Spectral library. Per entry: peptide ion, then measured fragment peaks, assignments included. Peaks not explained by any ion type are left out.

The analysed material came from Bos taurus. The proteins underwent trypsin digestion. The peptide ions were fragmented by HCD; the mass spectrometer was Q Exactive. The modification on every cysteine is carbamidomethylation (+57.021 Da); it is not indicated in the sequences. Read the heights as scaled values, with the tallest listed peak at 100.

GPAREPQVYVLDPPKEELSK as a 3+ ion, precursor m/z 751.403
147.113 15 y1
226.120 5 b3
234.146 10 y2
235.146 10 int. VY-CO
263.140 9 int. VY
347.231 6 y3
368.693 10 b7++
418.226 23 b8++
455.252 6 y8-H2O++
464.262 93 y8++
491.247 8 b9-NH3++
499.757 38 b9++
511.270 7 b5
521.770 4 y9++
549.294 23 b10++
581.299 5 int. PPKEE
627.859 7 y11++
663.347 5 b12++
694.382 11 int. PPKEEL
736.382 12 b7
830.467 16 y7
835.442 33 b8
909.511 7 y8-H2O
927.517 100 y8
998.505 21 b9
1042.546 19 y9
1097.576 15 b10
1155.627 15 y10
1210.670 7 b11
1254.697 5 y11
1325.685 44 b12
Chance of being right: 99%

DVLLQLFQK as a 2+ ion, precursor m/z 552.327
147.113 21 y1
185.165 10 int. VL-CO
187.108 100 a2
199.180 20 int. LL-CO
213.160 11 int. VL
215.103 57 b2
227.176 9 int. LL
233.165 14 int. LF-CO
242.150 10 int. LQ
257.159 5 y2-H2O
258.144 13 y2-NH3
261.160 7 int. LF
275.171 13 y2
276.134 7 int. FQ
328.187 24 b3
355.235 14 int. LLQ
422.240 14 y3
535.322 20 y4
646.357 15 y5-NH3
663.382 34 y5
776.466 54 y6
889.550 55 y7
939.530 6 b8-H2O
Chance of being right: 99%

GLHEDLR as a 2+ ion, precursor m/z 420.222
143.118 24 a2
171.113 5 b2
175.119 21 y1
249.098 8 int. HE-H2O
267.107 6 int. HE
288.203 100 y2
290.162 13 b3-H2O
308.170 12 b3
335.169 70 y5++
380.195 6 int. LHE
382.133 23 int. HED
403.229 10 y3
532.272 28 y4
552.240 13 b5
669.325 33 y5
Chance of being right: 99%